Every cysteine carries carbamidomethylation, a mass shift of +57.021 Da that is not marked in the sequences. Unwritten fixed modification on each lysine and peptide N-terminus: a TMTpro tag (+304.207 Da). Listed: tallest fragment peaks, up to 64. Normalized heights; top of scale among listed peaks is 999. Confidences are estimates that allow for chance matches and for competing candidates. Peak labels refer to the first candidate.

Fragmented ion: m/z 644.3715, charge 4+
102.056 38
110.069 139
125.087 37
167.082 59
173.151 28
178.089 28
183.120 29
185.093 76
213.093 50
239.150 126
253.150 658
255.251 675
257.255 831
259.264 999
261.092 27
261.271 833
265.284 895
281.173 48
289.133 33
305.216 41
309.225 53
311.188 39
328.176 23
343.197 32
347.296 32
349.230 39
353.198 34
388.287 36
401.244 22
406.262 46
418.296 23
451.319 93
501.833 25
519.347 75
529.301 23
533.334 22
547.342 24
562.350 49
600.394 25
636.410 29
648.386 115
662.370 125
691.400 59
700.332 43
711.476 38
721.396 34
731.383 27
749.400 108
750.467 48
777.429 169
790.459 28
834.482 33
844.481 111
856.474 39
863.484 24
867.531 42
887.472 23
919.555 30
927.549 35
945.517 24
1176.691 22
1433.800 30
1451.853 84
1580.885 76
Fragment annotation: 102.056 [imm E], 305.216 [tag ion], 406.262 [b1], 451.319 [y1], 519.347 [b2], 562.350 [y2-NH3], 648.386 [b3], 777.429 [b4], 856.474 [b9^2+], 1451.853 [b7], 1580.885 [b8]
Top hit: TIEELEKEMLNGQK
How sure: 90%
Runners-up: n/a
Modified residues: only the fixed ones | Calculated monoisotopic mass: 2573.4556 Da | Matched intensity: 11% | Cleavages seen: 8 of 13 | Precursor neutral mass: 2573.457 Da

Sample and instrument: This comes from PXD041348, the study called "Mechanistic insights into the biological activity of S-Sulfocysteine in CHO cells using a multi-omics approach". Sample species: Cricetulus griseus. Sample details: run type: fraction series; strain: CHO-K1 GS; material: cells; extract: tryptic peptides, high pH reversed-phase fraction; fraction: fraction 3. Enzyme: trypsin. Instrument used: timsTOF Pro.